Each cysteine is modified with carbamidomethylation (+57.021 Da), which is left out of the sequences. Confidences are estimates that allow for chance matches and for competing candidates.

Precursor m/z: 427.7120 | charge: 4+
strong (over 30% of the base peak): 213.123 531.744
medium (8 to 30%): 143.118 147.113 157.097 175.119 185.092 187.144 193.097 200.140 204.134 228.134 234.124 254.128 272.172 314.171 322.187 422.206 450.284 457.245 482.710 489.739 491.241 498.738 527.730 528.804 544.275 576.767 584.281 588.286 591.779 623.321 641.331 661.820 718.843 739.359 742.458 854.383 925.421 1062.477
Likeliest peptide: not identified

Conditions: The sample was taken from Homo sapiens. Sample details: strain: HEK-293T; material: cells; genotype: Flag-CDK4 overexpression; treatment: anti-Flag immunoprecipitation; time: 48 h after transfection; extract: Flag M2-agarose pull-down, SDS-PAGE. Proteolysis was carried out with trypsin. The spectra come from Orbitrap Fusion Lumos, and fragmentation was by HCD.